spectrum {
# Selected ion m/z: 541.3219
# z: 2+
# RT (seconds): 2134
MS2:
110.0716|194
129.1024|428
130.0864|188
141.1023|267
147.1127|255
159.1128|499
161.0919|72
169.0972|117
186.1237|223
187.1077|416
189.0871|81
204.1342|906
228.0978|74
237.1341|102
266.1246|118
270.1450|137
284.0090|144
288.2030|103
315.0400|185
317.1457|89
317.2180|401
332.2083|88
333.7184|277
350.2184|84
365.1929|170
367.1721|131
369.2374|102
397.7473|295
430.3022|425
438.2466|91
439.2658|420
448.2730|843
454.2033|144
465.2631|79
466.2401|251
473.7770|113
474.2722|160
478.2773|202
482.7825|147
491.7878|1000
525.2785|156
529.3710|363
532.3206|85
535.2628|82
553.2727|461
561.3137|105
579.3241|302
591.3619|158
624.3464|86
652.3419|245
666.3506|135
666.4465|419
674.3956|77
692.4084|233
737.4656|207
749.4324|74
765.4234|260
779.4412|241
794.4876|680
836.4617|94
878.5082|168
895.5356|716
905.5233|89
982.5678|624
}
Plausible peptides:
  VSTGAHVLLGK (prob. 99%)
PTMs: none
Molecular formula: C48H84N14O14
Calculated mass: 1080.6291 Da
Mass error: +0.1 ppm
From protein: Glucokinase regulatory protein (GCKR, Q14397)
Protein positions: 489-499
Matched peaks: immonium H (110.07) | y1-H2O (129.10) | y1-NH3 (130.09) | y1 (147.11) | a2 (159.11) | internal ST-CO (161.09) | b2-H2O (169.10) | y2-H2O (186.12) | b2 (187.11) | internal ST (189.09) | y2 (204.13) | internal HV (237.13) | internal GAH (266.12) | b3-H2O (270.15) | internal STGA (317.15) | y3 (317.22) | y6^2 (333.72) | internal HVL (350.22) | internal GAHV (365.19) | internal TGAH (367.17) | y7^2 (369.24) | y8^2 (397.75) | y4 (430.30) | y9-H2O^2 (439.27) | y9^2 (448.27) | y10-H2O^2 (482.78) | y10^2 (491.79) | a6 (525.28) | y5 (529.37) | prec-H2O^2 (532.32) | b6-H2O (535.26) | b6 (553.27) | a7 (624.35) | b7 (652.34) | y7 (737.47) | b8 (765.42) | y8 (794.49) | b9 (878.51) | y9 (895.54) | y10 (982.57)

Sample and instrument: Species of origin: Homo sapiens. Fragmentation used: HCD.